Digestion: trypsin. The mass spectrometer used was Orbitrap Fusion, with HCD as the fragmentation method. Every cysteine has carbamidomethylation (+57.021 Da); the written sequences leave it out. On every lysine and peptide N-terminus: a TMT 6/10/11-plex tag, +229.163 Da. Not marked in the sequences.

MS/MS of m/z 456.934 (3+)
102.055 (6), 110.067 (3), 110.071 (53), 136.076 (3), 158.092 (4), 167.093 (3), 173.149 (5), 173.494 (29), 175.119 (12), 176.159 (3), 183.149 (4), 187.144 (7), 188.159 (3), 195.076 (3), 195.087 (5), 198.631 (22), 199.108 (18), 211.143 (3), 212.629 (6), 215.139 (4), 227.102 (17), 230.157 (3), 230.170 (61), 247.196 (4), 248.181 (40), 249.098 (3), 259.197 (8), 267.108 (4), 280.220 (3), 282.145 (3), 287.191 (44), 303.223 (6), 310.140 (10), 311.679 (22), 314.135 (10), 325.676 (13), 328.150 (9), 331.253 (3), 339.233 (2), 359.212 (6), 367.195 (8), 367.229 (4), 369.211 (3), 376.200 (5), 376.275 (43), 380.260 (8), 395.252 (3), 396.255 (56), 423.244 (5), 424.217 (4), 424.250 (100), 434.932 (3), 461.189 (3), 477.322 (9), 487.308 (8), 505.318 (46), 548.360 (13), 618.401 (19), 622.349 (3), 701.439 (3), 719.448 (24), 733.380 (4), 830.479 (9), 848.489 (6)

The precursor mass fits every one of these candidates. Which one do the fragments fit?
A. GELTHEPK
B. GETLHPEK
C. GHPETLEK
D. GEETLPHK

Answer: C

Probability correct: 0.99
Assignments:
376.275 y1
505.318 y2
618.401 y3
719.448 y4
848.489 y5
287.191 b1
424.250 b2
212.629 b2++
325.676 b4++
376.200 b5++
487.308 y2-H2O
701.439 y4-H2O
830.479 y5-H2O
733.380 b5-H2O
367.195 b5-H2O++
259.197 a1
396.255 a2
187.144 int TL-CO
199.108 int PE-CO
215.139 int TL
227.102 int PE
310.140 int PET-H2O
328.150 int PET
102.055 Imm-E
110.071 Imm-H
230.170 tag ion